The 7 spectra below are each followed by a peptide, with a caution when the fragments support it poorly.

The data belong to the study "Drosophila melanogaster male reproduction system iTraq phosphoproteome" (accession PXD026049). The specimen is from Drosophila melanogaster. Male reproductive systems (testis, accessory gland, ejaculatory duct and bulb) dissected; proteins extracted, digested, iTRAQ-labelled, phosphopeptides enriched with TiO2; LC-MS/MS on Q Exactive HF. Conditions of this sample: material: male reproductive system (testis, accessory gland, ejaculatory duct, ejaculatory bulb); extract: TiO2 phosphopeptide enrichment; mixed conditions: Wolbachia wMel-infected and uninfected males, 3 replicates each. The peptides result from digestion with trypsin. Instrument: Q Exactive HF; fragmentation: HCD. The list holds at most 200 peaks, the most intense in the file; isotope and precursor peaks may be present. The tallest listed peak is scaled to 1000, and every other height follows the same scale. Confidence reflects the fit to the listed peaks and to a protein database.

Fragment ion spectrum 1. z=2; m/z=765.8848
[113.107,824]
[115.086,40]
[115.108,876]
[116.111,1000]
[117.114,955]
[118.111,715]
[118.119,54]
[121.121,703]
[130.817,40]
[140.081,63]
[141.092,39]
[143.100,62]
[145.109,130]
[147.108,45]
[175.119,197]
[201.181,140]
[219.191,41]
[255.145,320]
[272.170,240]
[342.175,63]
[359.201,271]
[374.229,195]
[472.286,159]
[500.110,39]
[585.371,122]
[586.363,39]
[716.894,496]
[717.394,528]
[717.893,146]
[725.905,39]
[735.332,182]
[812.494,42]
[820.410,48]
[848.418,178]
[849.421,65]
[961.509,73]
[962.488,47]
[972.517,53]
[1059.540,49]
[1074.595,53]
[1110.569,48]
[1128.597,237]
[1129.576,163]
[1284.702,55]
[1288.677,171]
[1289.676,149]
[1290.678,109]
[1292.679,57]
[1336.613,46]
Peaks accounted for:
175.119 y1 +R
272.170 y2 +P
359.201 y3 +S
472.286 y4 +L
585.371 y5 +L
812.494 y7 +NL
972.517 y8 +C[+57.0215]
1059.540 y9 +S
255.145 y2-NH3
342.175 y3-NH3
735.332 b4-H3PO4
848.418 b5-H3PO4
961.509 b6-H3PO4
1074.595 b7-H3PO4
716.894 precursor-H3PO4^2
113.107 reporter ion
115.108 reporter ion
116.111 reporter ion
117.114 reporter ion
118.111 reporter ion
118.119 reporter ion
121.121 reporter ion
717.394 precursor-H3PO4^2+i
717.893 precursor-H3PO4^2+2i
849.421 b5-H3PO4+i
Candidate: [+304.2054]-S[+79.9663]SC[+57.0215]NLLLSPR
Confidence in the match: probable, 95%
Not ruled out: n/a

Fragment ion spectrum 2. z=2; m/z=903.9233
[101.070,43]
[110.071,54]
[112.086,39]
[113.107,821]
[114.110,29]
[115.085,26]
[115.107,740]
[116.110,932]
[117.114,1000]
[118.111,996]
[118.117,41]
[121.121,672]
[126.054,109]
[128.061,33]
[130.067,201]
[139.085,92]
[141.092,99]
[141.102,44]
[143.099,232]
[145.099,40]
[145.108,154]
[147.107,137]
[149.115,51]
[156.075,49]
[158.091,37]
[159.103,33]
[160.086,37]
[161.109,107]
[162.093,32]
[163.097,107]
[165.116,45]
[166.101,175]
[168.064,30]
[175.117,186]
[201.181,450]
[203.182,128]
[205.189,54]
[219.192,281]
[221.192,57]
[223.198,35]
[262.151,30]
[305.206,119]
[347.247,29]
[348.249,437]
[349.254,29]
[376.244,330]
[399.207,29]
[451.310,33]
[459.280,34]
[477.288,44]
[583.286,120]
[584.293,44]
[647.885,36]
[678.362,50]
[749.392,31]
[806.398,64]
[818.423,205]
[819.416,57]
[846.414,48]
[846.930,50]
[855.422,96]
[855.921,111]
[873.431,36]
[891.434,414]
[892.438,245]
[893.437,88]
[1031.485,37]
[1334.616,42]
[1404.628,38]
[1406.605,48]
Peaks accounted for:
175.117 y1 +R
262.151 y2 +S
399.207 y3 +H
583.286 y5 +PS
891.434 y8 +PPN
376.244 b1 +[+304.2054]-A
477.288 b2 +T
678.362 b4 +SN
749.392 b5 +A
158.091 y1-NH3
873.431 y8-H2O
1031.485 y10-H3PO4
459.280 b2-H2O
818.423 b6-H3PO4
348.249 a1
110.071 imm. H
112.086 imm. R-NH3
113.107 reporter ion
114.110 reporter ion
115.107 reporter ion
116.110 reporter ion
117.114 reporter ion
118.111 reporter ion
118.117 reporter ion
121.121 reporter ion
349.254 a1+i
584.293 y5+i
892.438 y8+i
893.437 y8+2i
Candidate: [+304.2054]-ATSNAS[+79.9663]PPNPSHSR
Confidence in the match: confident, 99%
Not ruled out: n/a

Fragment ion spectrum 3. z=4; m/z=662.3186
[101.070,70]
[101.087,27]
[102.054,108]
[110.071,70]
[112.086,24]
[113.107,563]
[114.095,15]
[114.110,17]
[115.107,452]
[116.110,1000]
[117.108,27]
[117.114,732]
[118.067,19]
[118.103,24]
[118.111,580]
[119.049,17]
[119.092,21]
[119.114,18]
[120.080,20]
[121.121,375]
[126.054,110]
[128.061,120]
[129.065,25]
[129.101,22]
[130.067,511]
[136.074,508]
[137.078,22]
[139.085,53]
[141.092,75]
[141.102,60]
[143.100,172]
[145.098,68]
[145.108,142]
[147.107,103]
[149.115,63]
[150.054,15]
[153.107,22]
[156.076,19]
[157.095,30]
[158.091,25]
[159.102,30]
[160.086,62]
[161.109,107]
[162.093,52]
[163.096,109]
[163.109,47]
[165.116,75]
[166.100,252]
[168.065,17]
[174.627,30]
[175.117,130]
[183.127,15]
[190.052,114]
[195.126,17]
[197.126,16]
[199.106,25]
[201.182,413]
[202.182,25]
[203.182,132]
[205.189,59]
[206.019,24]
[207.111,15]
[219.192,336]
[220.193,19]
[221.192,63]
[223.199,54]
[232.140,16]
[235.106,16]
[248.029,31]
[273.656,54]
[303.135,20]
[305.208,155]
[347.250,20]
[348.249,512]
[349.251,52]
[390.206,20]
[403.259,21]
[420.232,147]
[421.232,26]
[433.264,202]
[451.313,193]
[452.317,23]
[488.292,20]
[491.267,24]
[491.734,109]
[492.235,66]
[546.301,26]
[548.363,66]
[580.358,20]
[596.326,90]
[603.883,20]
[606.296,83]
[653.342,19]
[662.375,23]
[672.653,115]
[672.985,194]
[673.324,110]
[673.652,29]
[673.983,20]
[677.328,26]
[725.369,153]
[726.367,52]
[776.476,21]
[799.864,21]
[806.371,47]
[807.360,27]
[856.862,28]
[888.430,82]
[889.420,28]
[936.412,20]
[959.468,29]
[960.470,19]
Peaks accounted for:
451.313 y1 +K[+304.2054]
403.259 y4^2 +PTR
433.264 b1 +[+304.2054]-Q
596.326 b2 +Y
725.369 b3 +E
888.430 b4 +Y
959.468 b5 +A
488.292 y6-H3PO4^2
101.070 imm. Q
102.054 imm. E
112.086 imm. R-NH3
136.074 imm. Y
305.208 tag ion
113.107 reporter ion
114.110 reporter ion
115.107 reporter ion
116.110 reporter ion
117.108 reporter ion
117.114 reporter ion
118.103 reporter ion
118.111 reporter ion
119.114 reporter ion
121.121 reporter ion
137.078 imm. Y+i
452.317 y1+i
726.367 b3+i
960.470 b5+i
Candidate: [+304.2054]-QYEYAVDNDGNTS[+79.9663]PTRK[+304.2054]
Confidence in the match: likely, 80%
Not ruled out: [+304.2054]-QYEYAVDNDGNT[+79.9663]SPTRK[+304.2054] - unlikely, 15%
These differ only in where the modification sits.

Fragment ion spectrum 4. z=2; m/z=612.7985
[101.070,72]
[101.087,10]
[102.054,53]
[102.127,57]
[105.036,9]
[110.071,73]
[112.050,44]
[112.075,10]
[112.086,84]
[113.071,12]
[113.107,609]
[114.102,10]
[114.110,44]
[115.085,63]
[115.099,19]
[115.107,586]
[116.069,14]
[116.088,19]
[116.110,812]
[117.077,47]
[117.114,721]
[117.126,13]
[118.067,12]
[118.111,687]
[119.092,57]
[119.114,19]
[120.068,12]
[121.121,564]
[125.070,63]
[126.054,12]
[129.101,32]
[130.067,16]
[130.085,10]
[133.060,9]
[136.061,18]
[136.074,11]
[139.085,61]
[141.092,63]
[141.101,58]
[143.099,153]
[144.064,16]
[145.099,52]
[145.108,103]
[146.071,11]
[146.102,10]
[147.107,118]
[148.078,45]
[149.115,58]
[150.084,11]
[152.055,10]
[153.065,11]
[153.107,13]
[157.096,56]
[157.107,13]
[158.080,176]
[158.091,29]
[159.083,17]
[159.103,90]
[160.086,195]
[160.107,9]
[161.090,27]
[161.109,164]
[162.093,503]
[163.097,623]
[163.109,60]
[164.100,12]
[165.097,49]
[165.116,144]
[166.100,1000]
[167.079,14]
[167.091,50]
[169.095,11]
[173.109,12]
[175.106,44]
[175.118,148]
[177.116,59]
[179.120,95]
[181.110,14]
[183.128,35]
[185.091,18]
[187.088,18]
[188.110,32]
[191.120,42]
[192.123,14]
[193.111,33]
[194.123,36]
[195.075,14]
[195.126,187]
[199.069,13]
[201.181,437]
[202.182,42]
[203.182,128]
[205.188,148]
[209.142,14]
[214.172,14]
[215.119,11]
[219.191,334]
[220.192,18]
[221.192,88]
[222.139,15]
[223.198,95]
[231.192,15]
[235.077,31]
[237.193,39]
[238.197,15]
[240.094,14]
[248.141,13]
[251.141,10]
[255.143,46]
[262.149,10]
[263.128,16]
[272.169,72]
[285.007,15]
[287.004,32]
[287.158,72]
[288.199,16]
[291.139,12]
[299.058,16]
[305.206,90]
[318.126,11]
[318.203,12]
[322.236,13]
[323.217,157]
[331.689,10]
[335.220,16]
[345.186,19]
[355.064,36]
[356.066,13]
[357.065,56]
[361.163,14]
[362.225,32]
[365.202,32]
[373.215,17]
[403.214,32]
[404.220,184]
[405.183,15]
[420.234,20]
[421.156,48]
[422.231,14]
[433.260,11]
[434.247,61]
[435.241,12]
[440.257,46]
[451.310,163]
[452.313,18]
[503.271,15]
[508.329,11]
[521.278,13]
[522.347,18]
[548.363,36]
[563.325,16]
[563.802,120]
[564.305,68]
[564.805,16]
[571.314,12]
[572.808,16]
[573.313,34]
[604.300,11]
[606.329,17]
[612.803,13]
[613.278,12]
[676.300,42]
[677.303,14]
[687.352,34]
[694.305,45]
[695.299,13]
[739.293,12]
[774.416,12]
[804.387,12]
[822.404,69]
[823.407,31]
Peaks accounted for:
175.118 y1 +R
272.169 y2 +P
440.257 y4 +PA
434.247 b1 +[+304.2054]-E
157.107 y1-H2O
158.091 y1-NH3
255.143 y2-NH3
606.329 y6-H2O
503.271 b2-H3PO4
687.352 b4-H3PO4
563.802 precursor-H3PO4^2
612.803 precursor^2
102.054 imm. E
112.086 imm. R-NH3
113.107 reporter ion
114.102 reporter ion
114.110 reporter ion
115.107 reporter ion
116.110 reporter ion
117.114 reporter ion
118.111 reporter ion
119.114 reporter ion
121.121 reporter ion
564.305 precursor-H3PO4^2+i
564.805 precursor-H3PO4^2+2i
Candidate: [+304.2054]-ES[+79.9663]PSPAPR
Confidence in the match: probable, 85%
Not ruled out: n/a

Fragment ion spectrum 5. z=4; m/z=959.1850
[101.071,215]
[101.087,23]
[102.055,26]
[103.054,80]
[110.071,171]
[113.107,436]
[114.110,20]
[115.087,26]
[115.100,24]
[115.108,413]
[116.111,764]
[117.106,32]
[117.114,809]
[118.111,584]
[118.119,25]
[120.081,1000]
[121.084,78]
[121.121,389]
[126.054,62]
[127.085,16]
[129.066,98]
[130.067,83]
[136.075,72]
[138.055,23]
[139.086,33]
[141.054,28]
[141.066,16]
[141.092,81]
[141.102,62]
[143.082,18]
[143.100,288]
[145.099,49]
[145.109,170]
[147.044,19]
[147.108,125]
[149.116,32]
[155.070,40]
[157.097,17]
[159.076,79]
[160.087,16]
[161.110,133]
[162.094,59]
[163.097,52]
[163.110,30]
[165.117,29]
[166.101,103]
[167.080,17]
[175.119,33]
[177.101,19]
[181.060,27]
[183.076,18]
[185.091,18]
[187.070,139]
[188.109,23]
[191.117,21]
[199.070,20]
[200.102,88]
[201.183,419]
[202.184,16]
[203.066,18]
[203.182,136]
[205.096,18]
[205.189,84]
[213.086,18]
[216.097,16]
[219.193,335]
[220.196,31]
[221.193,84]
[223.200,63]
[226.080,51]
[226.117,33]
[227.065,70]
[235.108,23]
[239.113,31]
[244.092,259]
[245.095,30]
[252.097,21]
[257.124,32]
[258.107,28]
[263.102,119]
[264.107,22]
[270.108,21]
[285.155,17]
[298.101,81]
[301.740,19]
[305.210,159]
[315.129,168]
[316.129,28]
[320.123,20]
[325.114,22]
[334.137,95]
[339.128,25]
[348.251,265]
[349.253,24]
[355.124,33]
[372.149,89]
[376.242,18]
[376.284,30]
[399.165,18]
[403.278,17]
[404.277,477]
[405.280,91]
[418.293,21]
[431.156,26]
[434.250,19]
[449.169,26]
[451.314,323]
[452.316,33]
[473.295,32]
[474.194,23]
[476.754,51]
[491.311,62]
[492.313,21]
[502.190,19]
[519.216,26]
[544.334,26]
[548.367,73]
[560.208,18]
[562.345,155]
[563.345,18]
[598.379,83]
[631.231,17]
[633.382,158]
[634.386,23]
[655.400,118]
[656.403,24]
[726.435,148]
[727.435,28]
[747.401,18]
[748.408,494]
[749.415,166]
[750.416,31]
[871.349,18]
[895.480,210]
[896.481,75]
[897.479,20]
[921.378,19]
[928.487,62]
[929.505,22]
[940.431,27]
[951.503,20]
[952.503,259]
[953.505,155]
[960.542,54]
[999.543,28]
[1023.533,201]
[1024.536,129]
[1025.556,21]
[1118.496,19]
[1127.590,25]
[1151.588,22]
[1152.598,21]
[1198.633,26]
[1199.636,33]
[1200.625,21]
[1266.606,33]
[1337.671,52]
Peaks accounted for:
451.314 y1 +K[+304.2054]
598.379 y2 +F
655.400 y3 +G
726.435 y4 +A
928.487 y6 +SD
999.543 y7 +A
1127.590 y8 +Q
1198.633 y9 +A
404.277 b1 +[+304.2054]-V
491.311 b2 +S
562.345 b3 +A
633.382 b4 +A
748.408 b5 +D
895.480 b6 +F
952.503 b7 +G
1023.533 b8 +A
1151.588 b9 +Q
1266.606 b10 +D
1337.671 b11 +A
940.431 y16-H3PO4^2
473.295 b2-H2O
544.334 b3-H2O
376.284 a1
244.092 int. DAG
257.124 int. GAQ
258.107 int. AAD
315.129 int. AQD
320.123 int. DFG
334.137 int. ADF
372.149 int. GAQD
101.071 imm. Q
102.055 imm. E
110.071 imm. H
305.210 tag ion
113.107 reporter ion
114.110 reporter ion
115.108 reporter ion
116.111 reporter ion
117.106 reporter ion
117.114 reporter ion
118.111 reporter ion
118.119 reporter ion
121.121 reporter ion
245.095 int. DAG+i
316.129 int. AQD+i
405.280 b1+i
452.316 y1+i
492.313 b2+i
563.345 b3+i
634.386 b4+i
656.403 y3+i
727.435 y4+i
749.415 b5+i
750.416 b5+2i
896.481 b6+i
897.479 b6+2i
953.505 b7+i
1024.536 b8+i
1152.598 b9+i
1199.636 y9+i
Candidate: [+304.2054]-VSAADFGAQDAFDAADSSAES[+79.9663]THAQASDAGFK[+304.2054]
Confidence in the match: unlikely, 30%
Not ruled out: [+304.2054]-VSAADFGAQDAFDAADS[+79.9663]SAESTHAQASDAGFK[+304.2054] - unlikely, 25%; [+304.2054]-VSAADFGAQDAFDAADSS[+79.9663]AESTHAQASDAGFK[+304.2054] - unlikely, 25%; [+304.2054]-VSAADFGAQDAFDAADSSAEST[+79.9663]HAQASDAGFK[+304.2054] - unlikely, 15%
These differ only in where the modification sits.

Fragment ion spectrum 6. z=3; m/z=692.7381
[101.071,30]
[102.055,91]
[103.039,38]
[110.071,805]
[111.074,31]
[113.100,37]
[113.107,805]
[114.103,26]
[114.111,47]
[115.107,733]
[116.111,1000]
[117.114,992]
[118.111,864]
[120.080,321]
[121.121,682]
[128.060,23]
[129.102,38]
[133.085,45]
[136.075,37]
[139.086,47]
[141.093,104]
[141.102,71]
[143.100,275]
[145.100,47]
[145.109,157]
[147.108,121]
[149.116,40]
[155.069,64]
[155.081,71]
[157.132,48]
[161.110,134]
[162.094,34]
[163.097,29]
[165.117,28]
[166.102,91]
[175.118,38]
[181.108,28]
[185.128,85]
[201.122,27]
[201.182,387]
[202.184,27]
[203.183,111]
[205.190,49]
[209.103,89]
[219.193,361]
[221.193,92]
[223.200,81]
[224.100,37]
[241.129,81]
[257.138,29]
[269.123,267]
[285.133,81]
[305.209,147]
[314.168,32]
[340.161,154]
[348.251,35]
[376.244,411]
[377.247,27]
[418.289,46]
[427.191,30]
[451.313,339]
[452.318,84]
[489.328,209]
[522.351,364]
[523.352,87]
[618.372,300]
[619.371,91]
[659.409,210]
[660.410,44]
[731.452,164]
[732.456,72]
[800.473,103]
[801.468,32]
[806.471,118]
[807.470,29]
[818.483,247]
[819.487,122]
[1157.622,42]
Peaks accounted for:
451.313 y1 +K[+304.2054]
522.351 y2 +A
659.409 y3 +H
806.471 y4 +F
376.244 b1 +[+304.2054]-A
489.328 b2 +I
618.372 b3 +E
731.452 b4 +L
818.483 b5 +S
1157.622 b9
800.473 b5-H2O
348.251 a1
155.081 int. PG
157.132 int. AL-CO
181.108 int. HA-CO
185.128 int. AL
201.122 int. LS
209.103 int. HA
257.138 int. FH-CO
269.123 int. PGN
285.133 int. FH
102.055 imm. E
110.071 imm. H
305.209 tag ion
113.107 reporter ion
114.103 reporter ion
114.111 reporter ion
115.107 reporter ion
116.111 reporter ion
117.114 reporter ion
118.111 reporter ion
121.121 reporter ion
111.074 imm. H+i
377.247 b1+i
452.318 y1+i
523.352 y2+i
619.371 b3+i
660.410 y3+i
732.456 b4+i
807.470 y4+i
819.487 b5+i
Candidate: [+304.2054]-AIELSPGNALFHAK[+304.2054]
Confidence in the match: confident, 99%
Not ruled out: n/a

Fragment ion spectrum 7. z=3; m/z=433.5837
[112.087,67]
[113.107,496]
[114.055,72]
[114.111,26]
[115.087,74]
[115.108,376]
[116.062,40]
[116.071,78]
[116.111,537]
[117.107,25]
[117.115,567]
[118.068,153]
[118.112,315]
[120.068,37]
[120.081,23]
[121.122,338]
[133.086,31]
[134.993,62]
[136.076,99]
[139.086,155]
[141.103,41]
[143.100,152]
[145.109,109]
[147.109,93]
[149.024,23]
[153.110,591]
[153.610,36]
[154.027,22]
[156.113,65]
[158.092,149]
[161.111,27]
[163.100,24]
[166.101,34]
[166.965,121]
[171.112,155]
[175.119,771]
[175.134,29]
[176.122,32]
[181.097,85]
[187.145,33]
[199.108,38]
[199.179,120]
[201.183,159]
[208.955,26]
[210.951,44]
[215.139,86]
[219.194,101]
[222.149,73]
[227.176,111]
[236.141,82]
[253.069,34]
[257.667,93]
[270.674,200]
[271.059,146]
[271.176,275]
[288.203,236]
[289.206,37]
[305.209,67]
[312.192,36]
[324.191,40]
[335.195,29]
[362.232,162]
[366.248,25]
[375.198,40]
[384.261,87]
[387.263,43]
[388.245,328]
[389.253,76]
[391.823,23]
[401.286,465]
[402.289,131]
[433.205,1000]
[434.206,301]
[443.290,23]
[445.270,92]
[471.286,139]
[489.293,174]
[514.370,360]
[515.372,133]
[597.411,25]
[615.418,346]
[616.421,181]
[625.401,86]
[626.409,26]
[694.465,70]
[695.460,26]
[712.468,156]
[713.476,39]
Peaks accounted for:
175.119 y1 +R
288.203 y2 +L
401.286 y3 +L
514.370 y4 +L
615.418 y5 +T
712.468 y6 +P
158.092 y1-NH3
271.176 y2-NH3
384.261 y3-NH3
597.411 y5-H2O
694.465 y6-H2O
489.293 b2-H3PO4
171.112 int. TP-CO
181.097 int. TP-H2O
187.145 int. TL-CO
199.108 int. TP
199.179 int. LL-CO
215.139 int. TL
227.176 int. LL
312.192 int. PTL
112.087 imm. R-NH3
113.107 reporter ion
114.111 reporter ion
115.108 reporter ion
116.111 reporter ion
117.107 reporter ion
117.115 reporter ion
118.112 reporter ion
121.122 reporter ion
176.122 y1+i
289.206 y2+i
402.289 y3+i
515.372 y4+i
616.421 y5+i
713.476 y6+i
Candidate: [+304.2054]-T[+79.9663]TPTLLLR
Confidence in the match: probable, 85%
Not ruled out: [+304.2054]-TT[+79.9663]PTLLLR - unlikely, 15%
These differ only in where the modification sits.